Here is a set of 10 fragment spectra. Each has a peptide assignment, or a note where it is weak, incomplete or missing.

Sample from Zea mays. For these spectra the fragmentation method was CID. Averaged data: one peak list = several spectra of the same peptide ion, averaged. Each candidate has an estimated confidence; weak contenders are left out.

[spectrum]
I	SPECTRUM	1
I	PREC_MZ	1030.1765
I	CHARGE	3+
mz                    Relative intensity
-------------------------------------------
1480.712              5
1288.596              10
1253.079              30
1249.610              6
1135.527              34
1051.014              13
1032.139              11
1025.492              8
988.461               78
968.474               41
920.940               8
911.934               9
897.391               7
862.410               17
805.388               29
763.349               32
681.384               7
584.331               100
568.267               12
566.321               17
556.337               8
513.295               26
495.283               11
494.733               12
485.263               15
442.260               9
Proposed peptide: VAVATAAPPSEEELNPYTIFPQPEENFK
Probability correct: 0.90
Matched intensity: 78%; Bond coverage: 9 of 27
Annotated peaks: 442.260 b5 | 494.733 y8^2 | 495.283 b6-H2O | 513.295 b6 | 556.337 a7 | 566.321 b7-H2O | 568.267 y9^2 | 584.331 b7 | 681.384 b8 | 763.349 y6 | 805.388 y13^2 | 862.410 y14^2 | 988.461 y8 | 1135.527 y9 | 1253.079 y21^2 | 1288.596 y22^2

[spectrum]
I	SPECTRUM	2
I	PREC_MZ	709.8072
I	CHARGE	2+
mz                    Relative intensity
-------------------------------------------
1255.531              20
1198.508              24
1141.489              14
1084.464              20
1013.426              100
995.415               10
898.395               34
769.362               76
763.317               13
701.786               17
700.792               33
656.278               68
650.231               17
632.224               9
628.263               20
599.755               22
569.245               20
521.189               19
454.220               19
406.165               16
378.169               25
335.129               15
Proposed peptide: YGGGAN(deam)ELSDGYSK
Probability correct: 0.99
Matched intensity: 97%; Bond coverage: 10 of 13
Annotated peaks: 335.129 b4 | 378.169 a5 | 406.165 b5 | 454.220 y4 | 521.189 b6 | 569.245 y5 | 599.755 y12^2 | 628.263 y13^2 | 632.224 b7-H2O | 650.231 b7 | 656.278 y6 | 700.792 precursor-H2O^2 | 763.317 b8 | 769.362 y7 | 898.395 y8 | 995.415 y9-H2O | 1013.426 y9 | 1084.464 y10 | 1141.489 y11 | 1198.508 y12 | 1255.531 y13

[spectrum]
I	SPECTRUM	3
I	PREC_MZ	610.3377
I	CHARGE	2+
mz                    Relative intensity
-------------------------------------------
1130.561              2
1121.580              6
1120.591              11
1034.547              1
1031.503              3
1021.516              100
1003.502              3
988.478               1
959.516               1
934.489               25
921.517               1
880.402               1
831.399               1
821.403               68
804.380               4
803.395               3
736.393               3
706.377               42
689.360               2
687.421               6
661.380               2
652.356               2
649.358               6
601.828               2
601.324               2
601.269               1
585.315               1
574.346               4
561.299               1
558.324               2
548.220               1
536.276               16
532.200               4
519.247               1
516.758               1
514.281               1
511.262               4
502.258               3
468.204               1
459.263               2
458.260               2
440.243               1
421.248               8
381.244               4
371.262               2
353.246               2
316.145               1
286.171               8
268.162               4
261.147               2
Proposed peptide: VVSLDGIDFVR
Probability correct: 0.99
Matched intensity: 86%; Bond coverage: 8 of 10
Annotated peaks: 268.162 b3-H2O | 286.171 b3 | 316.145 SLD internal | 381.244 b4-H2O | 421.248 y3 | 502.258 y9-H2O^2 | 511.262 y9^2 | 514.281 b5 | 519.247 y4-NH3 | 536.276 y4 | 601.324 precursor-H2O^2 | 601.828 precursor-H2O^2+i | 649.358 y5 | 689.360 y6-NH3 | 706.377 y6 | 803.395 y7-H2O | 804.380 y7-NH3 | 821.403 y7 | 934.489 y8 | 1003.502 y9-H2O | 1021.516 y9 | 1120.591 y10 | 1121.580 y10+i

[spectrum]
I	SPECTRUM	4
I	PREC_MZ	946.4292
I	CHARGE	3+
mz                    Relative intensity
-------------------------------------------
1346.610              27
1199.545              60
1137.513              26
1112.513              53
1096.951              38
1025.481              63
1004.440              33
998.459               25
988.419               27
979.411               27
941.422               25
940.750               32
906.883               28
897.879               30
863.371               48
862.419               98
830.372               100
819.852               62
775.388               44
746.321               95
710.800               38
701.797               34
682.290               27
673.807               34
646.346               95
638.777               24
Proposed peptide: YHYTPPAPAYDSGAFSSYSEPFSAPK
Probability correct: 0.90
Matched intensity: 90%; Bond coverage: 12 of 25
Annotated peaks: 638.777 b11^2 | 646.346 y6 | 673.807 y12^2 | 682.290 b12^2 | 701.797 b13-H2O^2 | 710.800 b13^2 | 746.321 b14^2 | 775.388 y7 | 819.852 b15^2 | 830.372 b7 | 862.419 y8 | 863.371 b16^2 | 897.879 b17-H2O^2 | 906.883 b17^2 | 979.411 b18-H2O^2 | 988.419 b18^2 | 998.459 b9 | 1004.440 y19^2 | 1025.481 y9 | 1112.513 y10 | 1199.545 y11 | 1346.610 y12

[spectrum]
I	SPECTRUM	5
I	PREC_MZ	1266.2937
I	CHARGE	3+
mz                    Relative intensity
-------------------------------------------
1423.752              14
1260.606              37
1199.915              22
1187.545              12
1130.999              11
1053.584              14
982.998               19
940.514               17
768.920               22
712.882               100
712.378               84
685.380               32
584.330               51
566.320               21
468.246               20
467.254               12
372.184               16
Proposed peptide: TVGNIVTGDDMQTQC(cam)VIDNQALPC(cam)LLNLLTTNHK
Probability correct: 0.60
Annotated peaks: 372.184 b4 | 467.254 b5-H2O | 566.320 b6-H2O | 584.330 b6 | 685.380 b7 | 712.378 y12^2 | 712.882 y12^2+i | 768.920 y13^2 | 940.514 y8 | 982.998 y17^2 | 1053.584 y9 | 1260.606 precursor-NH3^3 | 1423.752 y12

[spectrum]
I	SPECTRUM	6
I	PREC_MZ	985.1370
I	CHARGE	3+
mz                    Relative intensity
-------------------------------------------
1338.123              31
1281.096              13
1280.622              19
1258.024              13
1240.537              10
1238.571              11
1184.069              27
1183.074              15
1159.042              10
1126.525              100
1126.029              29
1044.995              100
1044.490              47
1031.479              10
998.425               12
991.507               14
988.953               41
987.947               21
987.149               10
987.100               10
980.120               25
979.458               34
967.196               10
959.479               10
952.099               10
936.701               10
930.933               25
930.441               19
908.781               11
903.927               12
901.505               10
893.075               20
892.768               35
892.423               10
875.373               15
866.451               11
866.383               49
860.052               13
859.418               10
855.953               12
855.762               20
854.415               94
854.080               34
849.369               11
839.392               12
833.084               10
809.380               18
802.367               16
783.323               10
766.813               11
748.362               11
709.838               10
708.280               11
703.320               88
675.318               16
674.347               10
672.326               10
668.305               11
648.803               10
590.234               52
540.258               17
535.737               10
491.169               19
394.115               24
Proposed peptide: YDDPVLYLDSGIWHPLAPTM(ox)YEDVK
Probability correct: 0.90
Matched intensity: 51%; Bond coverage: 9 of 24
Annotated peaks: 394.115 b3 | 491.169 b4 | 590.234 b5 | 675.318 a6 | 703.320 b6 | 783.323 y6-NH3 | 854.080 y22^3 | 854.415 y22^3+i | 866.383 b7 | 892.423 y23^3 | 930.441 y16^2 | 930.933 y16^2+i | 979.458 b8 | 987.947 y17^2 | 998.425 y8 | 1044.490 y18^2 | 1044.995 y18^2+i | 1126.029 y19^2 | 1280.622 y22^2 | 1338.123 y23^2

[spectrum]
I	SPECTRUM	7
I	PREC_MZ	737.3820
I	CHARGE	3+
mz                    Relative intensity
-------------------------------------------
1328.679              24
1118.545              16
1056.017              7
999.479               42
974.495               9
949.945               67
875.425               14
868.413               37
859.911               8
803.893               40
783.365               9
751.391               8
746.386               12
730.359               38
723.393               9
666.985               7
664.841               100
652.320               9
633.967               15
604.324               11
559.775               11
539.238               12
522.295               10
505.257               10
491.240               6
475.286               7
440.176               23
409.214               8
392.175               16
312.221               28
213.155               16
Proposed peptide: VLVYEFMPLGSVESHLFSR
Probability correct: 0.99
Matched intensity: 93%; Bond coverage: 13 of 18
Annotated peaks: 213.155 b2 | 312.221 b3 | 392.175 VYE internal | 409.214 y3 | 440.176 YEF internal | 475.286 b4 | 505.257 LVYE internal | 522.295 y4 | 539.238 VYEF internal | 559.775 y10^2 | 604.324 b5 | 664.841 y12^2 | 723.393 a6 | 730.359 y13^2 | 746.386 y6 | 751.391 b6 | 803.893 y14^2 | 859.911 y15-NH3^2 | 868.413 y15^2 | 875.425 y7 | 949.945 y16^2 | 974.495 y8 | 999.479 y17^2 | 1056.017 y18^2 | 1118.545 y10 | 1328.679 y12

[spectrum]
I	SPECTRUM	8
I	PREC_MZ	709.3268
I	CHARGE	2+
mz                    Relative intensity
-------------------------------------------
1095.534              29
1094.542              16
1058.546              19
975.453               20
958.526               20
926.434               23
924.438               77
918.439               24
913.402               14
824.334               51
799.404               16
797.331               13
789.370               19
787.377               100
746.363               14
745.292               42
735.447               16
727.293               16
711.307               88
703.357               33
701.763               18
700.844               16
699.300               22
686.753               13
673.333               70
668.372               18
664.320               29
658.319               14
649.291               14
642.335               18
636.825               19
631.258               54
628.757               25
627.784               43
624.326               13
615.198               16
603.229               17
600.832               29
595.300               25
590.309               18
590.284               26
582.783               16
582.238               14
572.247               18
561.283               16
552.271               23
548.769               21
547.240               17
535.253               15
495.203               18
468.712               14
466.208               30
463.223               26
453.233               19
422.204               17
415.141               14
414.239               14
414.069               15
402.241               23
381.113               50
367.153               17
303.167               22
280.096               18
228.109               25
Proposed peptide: YC(cam)GIHNPAC(cam)VAR
Probability correct: 0.99
Matched intensity: 34%; Bond coverage: 7 of 11
Annotated peaks: 381.113 b3 | 422.204 GIHN internal | 627.784 y11^2 | 631.258 b5 | 673.333 y6 | 727.293 b6-H2O | 745.292 b6 | 787.377 y7 | 824.334 b7-H2O | 913.402 b8 | 924.438 y8 | 1094.542 y10

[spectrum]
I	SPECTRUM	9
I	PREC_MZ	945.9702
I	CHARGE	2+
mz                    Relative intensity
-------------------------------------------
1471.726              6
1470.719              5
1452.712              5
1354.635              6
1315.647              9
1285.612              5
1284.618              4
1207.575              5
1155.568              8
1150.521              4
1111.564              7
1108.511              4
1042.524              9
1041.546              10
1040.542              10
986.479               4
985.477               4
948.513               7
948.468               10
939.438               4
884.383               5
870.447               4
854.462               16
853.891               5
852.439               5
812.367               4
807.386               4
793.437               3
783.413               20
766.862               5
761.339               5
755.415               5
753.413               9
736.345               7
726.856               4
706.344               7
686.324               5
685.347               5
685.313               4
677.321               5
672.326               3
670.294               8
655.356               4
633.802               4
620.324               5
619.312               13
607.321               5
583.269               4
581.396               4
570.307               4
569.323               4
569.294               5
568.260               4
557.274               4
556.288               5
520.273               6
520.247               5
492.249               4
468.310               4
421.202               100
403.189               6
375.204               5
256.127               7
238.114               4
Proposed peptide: VQVLEDVSDGLESVPSAF
Probability correct: 0.99
Matched intensity: 48%; Bond coverage: 9 of 17
Annotated peaks: 238.114 PSA-H2O internal | 256.127 PSA internal | 403.189 y4-H2O | 421.202 y4 | 520.273 y5 | 569.323 b5 | 736.345 y7 | 755.415 a7 | 783.413 b7 | 852.439 b8-H2O | 870.447 b8 | 985.477 b9 | 986.479 b9+i | 1108.511 y11 | 1155.568 b11 | 1207.575 y12 | 1284.618 b12 | 1285.612 b12+i | 1354.635 b13-NH3 | 1452.712 b14-H2O | 1470.719 b14 | 1471.726 b14+i

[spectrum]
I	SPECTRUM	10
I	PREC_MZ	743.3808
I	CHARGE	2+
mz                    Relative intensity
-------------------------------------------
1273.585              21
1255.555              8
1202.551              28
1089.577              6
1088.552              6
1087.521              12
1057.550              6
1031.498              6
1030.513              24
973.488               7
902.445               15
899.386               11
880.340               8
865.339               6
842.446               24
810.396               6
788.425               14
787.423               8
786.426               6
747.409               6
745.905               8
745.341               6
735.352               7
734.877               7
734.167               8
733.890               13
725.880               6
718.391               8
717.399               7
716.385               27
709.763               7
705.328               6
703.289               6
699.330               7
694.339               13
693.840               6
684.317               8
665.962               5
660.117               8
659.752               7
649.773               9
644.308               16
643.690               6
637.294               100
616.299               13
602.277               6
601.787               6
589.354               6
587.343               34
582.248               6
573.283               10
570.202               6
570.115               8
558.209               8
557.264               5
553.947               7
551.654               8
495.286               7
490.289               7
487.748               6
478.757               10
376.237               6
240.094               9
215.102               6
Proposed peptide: VIAN(deam)GGADAEPTITR
Probability correct: 0.99
Matched intensity: 47%; Bond coverage: 11 of 14
Annotated peaks: 490.289 y4 | 587.343 y5 | 601.787 y12^2 | 637.294 y13^2 | 693.840 y14^2 | 699.330 b8 | 716.385 y6 | 717.399 y6+i | 787.423 y7 | 899.386 b10 | 902.445 y8 | 973.488 y9 | 1030.513 y10 | 1087.521 y11 | 1202.551 y12 | 1255.555 y13-H2O | 1273.585 y13